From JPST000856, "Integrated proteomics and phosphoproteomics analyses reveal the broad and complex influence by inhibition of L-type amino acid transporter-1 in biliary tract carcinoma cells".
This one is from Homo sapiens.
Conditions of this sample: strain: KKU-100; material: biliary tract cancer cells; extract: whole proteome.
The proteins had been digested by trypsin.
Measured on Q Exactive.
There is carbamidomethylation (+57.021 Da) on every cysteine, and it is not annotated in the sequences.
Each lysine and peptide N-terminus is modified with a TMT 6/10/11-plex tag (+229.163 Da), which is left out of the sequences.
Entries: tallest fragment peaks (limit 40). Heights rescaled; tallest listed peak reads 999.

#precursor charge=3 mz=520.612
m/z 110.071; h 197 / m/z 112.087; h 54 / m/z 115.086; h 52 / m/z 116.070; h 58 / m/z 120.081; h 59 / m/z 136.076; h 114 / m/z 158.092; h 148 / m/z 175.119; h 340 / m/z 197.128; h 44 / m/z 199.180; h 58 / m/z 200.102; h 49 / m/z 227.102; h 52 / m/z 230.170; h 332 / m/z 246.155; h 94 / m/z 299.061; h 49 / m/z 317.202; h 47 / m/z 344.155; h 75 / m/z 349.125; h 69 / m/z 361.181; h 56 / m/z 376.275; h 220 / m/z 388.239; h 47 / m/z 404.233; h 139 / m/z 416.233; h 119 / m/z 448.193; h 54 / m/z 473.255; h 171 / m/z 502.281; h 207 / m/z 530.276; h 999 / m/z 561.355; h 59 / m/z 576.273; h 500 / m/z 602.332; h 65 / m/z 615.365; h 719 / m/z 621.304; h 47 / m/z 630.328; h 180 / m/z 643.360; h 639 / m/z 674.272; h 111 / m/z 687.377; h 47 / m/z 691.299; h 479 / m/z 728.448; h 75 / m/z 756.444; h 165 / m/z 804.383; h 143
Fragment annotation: b4 (530.28) | a5 (615.37) | b5 (643.36) | y5 (576.27) | y6 (691.30) | y1 (175.12) | cleaved tag (230.17) | a4 (502.28) | b3 (473.26) | b6 (756.44) | y1-NH3 (158.09) | y7 (804.38) | b2 (416.23) | y6-NH3 (674.27) | a6 (728.45) | y3-NH3 (344.16) | y3 (361.18) | R-NH3 immonium (112.09) | a2 (388.24)
Possible sequences: {"GEGGILIN(deam)SQGER": "confident, 99%"}
Mods: deamidation on N8 | Explained intensity: 75% | Order taken from the database: G1-E2, S9-Q10, G11-E12